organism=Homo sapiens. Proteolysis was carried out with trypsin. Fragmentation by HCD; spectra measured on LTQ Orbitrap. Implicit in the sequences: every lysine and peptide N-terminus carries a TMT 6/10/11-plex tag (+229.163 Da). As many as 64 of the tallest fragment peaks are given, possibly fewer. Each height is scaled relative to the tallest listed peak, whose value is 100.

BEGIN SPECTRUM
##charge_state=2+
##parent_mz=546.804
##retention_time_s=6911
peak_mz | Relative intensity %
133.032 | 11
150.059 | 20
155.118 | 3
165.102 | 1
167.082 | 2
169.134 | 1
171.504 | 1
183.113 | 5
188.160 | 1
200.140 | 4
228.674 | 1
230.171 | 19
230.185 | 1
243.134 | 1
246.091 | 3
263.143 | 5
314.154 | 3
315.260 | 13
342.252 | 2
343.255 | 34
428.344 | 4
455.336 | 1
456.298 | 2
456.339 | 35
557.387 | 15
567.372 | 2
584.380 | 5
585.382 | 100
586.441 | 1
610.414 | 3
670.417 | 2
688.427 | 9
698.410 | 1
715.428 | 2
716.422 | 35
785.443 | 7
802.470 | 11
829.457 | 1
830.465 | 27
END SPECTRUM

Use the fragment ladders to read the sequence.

Precursor: m/z 546.804; charge: 2+; neutral mass: 1091.593 Da.

We read the b series from the N-terminus, starting from a proton (1.007):
b1 343.255: +342.248 = L/I with the terminal +229.16
b2 456.339: +113.084 = L/I
b3 585.382: +129.043 = E
b4 716.422: +131.040 = M
b5 830.465: +114.043 = N
Remainder from the last b ion to MH+ minus water: 244.13 = a gap, perhaps F + P, or L/I + M

That gives LLEMN[244.13 Da]; these steps do not settle the rest. Each L may be isoleucine.

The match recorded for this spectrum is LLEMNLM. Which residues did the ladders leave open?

- LM: calculated 244.125, observed 244.13
Peptide mass: 1091.592 Da (calculated).

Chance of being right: 0.99
Explained peaks: 150.059 [y1 +M], 263.143 [y2 +L], 343.255 [b1 +L], 456.339 [b2 +L], 585.382 [b3 +E], 716.422 [b4 +M], 830.465 [b5 +N], 567.372 [b3-H2O], 698.410 [b4-H2O], 315.260 [a1], 428.344 [a2], 557.387 [a3], 688.427 [a4], 802.470 [a5], 243.134 [int LE], 246.091 [int MN], 230.171 [intact tag]